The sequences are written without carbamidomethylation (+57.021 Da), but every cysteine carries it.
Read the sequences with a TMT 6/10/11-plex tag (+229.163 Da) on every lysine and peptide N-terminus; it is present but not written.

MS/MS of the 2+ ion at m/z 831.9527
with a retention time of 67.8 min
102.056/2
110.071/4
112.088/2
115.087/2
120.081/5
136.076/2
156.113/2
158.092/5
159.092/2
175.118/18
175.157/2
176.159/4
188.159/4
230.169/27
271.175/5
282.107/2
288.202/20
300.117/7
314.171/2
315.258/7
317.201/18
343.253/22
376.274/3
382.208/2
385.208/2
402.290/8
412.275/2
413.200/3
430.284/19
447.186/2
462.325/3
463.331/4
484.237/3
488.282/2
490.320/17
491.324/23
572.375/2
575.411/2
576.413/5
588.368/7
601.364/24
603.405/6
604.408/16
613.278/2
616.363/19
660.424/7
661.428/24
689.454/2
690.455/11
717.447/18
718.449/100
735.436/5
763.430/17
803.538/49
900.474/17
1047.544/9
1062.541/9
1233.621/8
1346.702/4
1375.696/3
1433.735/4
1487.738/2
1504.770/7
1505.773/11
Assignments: 102.056 E immonium; 112.088 R-NH3 immonium; 120.081 F immonium; 158.092 y1-NH3; 159.092 W immonium; 175.118 y1; 230.169 tag ion; 271.175 y2-NH3; 282.107 int(PSD-H2O); 288.202 y2; 300.117 int(PSD); 314.171 int(LAE); 317.201 b1; 402.290 a2; 412.275 b2-H2O; 413.200 int(PSDL); 430.284 b2; 447.186 int(FPSD); 484.237 int(PSDLA); 488.282 y4; 588.368 a3; 601.364 y5; 613.278 int(PSDLAE); 616.363 b3; 735.436 a4; 763.430 b4; 900.474 y8; 1047.544 y9; 1062.541 b7; 1233.621 y10; 1346.702 y11; 1375.696 b10
Peptide: SLWFPSDLAELR, probability 0.99
Formula: C75[13C]4H120N17[15N]O21
Mass error: -4.3 ppm
Share of listed intensity explained: 43%
Bond coverage: 8 of 11
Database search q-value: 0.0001
Source protein: Transmembrane protein 41A (TMEM41A, Q96HV5)
Residues: 41-52
Stretches of unproven order: P5-D7, A9-E10

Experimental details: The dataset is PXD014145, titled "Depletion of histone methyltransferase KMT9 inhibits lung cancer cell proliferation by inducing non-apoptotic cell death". Sample from Homo sapiens. Sample conditions: strain: A549; material: cells; time: 3 days after transfection; medium: DMEM with 10% fetal calf serum; mixed conditions: siControl and siKMT9alpha knock-down, 4 replicates each. Digestion protease: trypsin. The instrument was Q Exactive, and the fragmentation method was HCD.